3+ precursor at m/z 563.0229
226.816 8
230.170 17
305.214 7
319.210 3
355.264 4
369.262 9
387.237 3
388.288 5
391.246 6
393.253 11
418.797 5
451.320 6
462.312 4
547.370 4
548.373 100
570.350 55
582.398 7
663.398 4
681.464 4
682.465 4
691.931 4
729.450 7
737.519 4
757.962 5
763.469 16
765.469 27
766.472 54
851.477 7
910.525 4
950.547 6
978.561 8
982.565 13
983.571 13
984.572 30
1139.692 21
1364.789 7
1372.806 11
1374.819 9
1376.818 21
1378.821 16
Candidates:
#1 [+304.2071]-K[+304.2071]VSTDPK[+304.2071], 0.99
Mods: a TMTpro tag on the N-terminus, a TMTpro tag on K1 and a TMTpro tag on K7 | Formula: C57[13C]21H134N12[15N]6O21 | Theoretical neutral mass: 1686.0498 Da | Error: -1.7 ppm
Explained peaks:
548.373	y2
570.350	b5++
1139.692	b5
369.262	b1++
851.477	y5
305.214	cleaved tag
451.320	y1
950.547	y6
418.797	b2++
462.312	b3++
663.398	y3
737.519	b1

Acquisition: Digested with trypsin. Spectrometer: Orbitrap Fusion Lumos.